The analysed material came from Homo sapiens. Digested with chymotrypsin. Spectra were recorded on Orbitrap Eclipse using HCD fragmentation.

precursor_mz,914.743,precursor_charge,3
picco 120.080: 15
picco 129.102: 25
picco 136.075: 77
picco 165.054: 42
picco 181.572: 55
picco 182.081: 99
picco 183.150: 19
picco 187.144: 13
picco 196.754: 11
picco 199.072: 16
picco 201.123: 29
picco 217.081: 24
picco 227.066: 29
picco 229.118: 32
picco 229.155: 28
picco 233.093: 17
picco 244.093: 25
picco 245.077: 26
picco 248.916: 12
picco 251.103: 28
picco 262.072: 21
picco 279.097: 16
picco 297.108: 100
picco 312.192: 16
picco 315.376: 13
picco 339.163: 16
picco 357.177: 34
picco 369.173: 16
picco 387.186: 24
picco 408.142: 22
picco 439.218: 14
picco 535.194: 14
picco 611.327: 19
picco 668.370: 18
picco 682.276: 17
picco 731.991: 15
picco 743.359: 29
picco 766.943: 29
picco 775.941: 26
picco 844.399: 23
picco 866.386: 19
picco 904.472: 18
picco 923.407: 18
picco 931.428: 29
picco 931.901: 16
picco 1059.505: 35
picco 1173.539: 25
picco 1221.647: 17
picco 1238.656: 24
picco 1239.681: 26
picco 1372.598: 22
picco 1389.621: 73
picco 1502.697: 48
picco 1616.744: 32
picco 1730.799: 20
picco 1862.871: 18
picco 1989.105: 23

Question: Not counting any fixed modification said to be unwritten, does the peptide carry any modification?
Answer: No, none.

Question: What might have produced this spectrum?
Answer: DGLTAERTSQNSELNNMQDLVEDY (99%)

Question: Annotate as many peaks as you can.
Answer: imm. Y at 136.075; y1 at 182.081; int. SE-18 at 199.072; int. DL-28 at 201.123; int. SE at 217.081; int. ED-18 at 227.066; int. DL at 229.118; int. QD at 244.093; int. ED at 245.077; y2-18 at 279.097; y2 at 297.108; int. ELN-18 at 339.163; int. ELN at 357.177; b4-18 at 369.173; b4 at 387.186; y3-18 at 408.142; b7 at 743.359; b8 at 844.399; b17^2 at 931.428; b10 at 1059.505; b11 at 1173.539; b13-17 at 1372.598; b13 at 1389.621; b14 at 1502.697; b15 at 1616.744; b16 at 1730.799

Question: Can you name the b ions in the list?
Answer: b4, b7, b8, b10, b11, b13, b14, b15, b16 and b17.